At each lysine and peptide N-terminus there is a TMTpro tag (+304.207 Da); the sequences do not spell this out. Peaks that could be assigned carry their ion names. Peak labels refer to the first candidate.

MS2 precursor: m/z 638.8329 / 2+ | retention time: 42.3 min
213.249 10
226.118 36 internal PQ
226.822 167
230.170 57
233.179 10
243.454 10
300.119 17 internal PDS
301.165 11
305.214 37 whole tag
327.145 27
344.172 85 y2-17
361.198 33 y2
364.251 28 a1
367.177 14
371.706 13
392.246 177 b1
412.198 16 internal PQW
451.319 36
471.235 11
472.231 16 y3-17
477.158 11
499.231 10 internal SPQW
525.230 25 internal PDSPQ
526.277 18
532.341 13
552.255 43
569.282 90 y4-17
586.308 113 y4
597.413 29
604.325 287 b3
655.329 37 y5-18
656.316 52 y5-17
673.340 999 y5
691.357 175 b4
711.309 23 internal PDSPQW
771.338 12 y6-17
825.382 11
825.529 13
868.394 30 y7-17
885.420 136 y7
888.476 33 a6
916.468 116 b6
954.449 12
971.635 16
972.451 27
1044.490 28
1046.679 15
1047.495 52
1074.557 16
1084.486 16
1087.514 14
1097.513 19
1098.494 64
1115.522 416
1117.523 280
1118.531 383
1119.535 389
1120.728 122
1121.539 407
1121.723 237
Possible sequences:
1. SPDSPQWR (highly likely, 95%)
PTMs: only the fixed ones
Elemental formula: C50[13C]7H86N14[15N]2O17
Theoretical neutral mass: 1275.6532 Da
Precursor mass error: -1.6 ppm
Intensity explained: 46%
Precursor neutral mass: 1275.651 Da

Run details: Cleavage enzyme: trypsin. Acquisition was done on Orbitrap Fusion Lumos.